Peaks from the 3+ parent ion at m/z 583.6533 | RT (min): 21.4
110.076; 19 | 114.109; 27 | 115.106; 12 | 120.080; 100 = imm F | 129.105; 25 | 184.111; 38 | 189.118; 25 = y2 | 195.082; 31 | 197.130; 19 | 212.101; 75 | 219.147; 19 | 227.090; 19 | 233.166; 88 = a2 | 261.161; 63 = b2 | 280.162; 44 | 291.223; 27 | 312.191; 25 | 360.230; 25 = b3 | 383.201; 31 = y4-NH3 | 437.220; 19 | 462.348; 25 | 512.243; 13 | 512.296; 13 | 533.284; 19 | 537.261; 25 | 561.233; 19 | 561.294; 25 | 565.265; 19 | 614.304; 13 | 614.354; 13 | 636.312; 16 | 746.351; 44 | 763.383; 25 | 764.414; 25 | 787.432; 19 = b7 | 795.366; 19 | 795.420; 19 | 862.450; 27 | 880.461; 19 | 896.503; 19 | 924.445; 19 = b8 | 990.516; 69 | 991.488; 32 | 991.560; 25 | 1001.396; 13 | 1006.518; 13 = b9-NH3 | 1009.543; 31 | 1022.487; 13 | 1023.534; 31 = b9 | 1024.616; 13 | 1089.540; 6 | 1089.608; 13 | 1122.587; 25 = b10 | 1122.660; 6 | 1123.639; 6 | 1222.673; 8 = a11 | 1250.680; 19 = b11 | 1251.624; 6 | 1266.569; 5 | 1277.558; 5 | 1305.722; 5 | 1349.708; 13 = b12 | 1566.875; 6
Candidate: IFVNQQGHVVQVPNIG (confidence 99%)
Modifications: none
Molecular formula: C79H125N23O22
Monoisotopic mass: 1747.9370 Da
Matched intensity: 31%
Backbone bonds with an ion: 9 of 15
Protein: Proteinase inhibitor I13, potato inhibitor I (COLO4_05579, A0A1R3KQH1)
Precursor neutral mass: 1747.938 Da

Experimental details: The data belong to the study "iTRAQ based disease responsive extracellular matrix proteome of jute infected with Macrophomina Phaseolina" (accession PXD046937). The sample was obtained from Corchorus olitorius. Digestion: trypsin. Which instrument? TripleTOF 6600.